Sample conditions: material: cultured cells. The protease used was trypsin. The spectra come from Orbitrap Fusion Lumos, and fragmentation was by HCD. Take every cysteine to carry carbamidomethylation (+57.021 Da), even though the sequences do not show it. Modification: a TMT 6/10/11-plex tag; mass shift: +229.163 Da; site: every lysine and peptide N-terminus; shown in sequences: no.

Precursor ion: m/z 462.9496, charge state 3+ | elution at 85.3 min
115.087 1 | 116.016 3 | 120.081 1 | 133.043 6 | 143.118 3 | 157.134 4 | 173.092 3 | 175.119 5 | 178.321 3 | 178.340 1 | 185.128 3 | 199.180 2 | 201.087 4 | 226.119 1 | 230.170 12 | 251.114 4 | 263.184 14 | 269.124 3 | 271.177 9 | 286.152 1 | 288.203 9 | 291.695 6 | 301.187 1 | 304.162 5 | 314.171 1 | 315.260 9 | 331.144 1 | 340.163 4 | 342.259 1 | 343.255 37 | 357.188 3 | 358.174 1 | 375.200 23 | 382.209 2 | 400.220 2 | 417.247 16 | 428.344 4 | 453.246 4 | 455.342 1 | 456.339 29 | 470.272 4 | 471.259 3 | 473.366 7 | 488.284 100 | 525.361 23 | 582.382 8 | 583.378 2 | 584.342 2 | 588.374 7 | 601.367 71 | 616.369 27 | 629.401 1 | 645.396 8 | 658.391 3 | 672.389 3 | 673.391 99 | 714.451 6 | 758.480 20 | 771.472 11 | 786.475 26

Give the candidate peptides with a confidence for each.
LLCGLLAERL
P(correct): 99%
Alternative assignments: none found

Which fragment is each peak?
133.043 immonium C(cam)
157.134 int. LA-CO
173.092 int. AE-CO
185.128 int. LA
201.087 int. AE
230.170 cleaved tag
271.177 y(2)-NH3
286.152 int. ER
288.203 y(2)
301.187 y(5)(2+)
314.171 int. LAE
315.260 a(1)
331.144 int. LCG
343.255 b(1)
357.188 int. AER
400.220 y(3)-NH3
417.247 y(3)
428.344 a(2)
456.339 b(2)
470.272 y(4)-H2O
471.259 y(4)-NH3
488.284 y(4)
584.342 y(5)-NH3
588.374 a(3)
601.367 y(5)
616.369 b(3)
645.396 a(4)
673.391 b(4)
714.451 y(6)
758.480 a(5)
771.472 y(7)
786.475 b(5)

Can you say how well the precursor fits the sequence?
The calculated m/z is 462.9495, so the error is +0.2 ppm.

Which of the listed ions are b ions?
b1, b2, b3, b4 and b5.

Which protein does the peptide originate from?
Macrophage migration inhibitory factor (MIF, P14174), residues 79 to 88.